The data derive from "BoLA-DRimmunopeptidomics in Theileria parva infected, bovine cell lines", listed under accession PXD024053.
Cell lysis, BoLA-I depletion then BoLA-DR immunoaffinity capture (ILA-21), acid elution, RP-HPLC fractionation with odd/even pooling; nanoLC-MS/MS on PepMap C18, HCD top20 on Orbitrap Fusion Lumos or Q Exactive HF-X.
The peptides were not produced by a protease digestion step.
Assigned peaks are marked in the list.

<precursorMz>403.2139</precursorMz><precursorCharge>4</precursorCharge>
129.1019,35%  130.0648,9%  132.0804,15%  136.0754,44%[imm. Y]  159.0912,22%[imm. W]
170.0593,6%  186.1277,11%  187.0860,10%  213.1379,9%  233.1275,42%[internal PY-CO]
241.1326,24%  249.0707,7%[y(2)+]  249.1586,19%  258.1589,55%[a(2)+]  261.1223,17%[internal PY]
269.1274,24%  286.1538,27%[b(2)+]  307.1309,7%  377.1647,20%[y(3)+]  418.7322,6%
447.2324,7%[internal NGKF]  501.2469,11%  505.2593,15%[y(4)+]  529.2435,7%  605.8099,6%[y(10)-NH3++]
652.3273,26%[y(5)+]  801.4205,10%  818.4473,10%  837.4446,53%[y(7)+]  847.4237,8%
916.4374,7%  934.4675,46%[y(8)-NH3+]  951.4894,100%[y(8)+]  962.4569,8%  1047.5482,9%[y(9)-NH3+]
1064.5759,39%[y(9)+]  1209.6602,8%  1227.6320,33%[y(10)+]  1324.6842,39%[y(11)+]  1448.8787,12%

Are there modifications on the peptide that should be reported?
No modifications to list.

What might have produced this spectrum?
WVPYINGKFKKDD
Posterior probability: 99%

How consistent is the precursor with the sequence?
Referenced to the computed m/z of 403.2148, the error is -2.2 ppm.

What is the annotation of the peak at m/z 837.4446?
m/z 837.4446 is assigned as y(7)+, that is, the last 7 residues (GKFKKDD), charge 1+.

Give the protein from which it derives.
Cytochrome b-c1 complex subunit 10 (UQCR11, P07552), residues 44 to 56.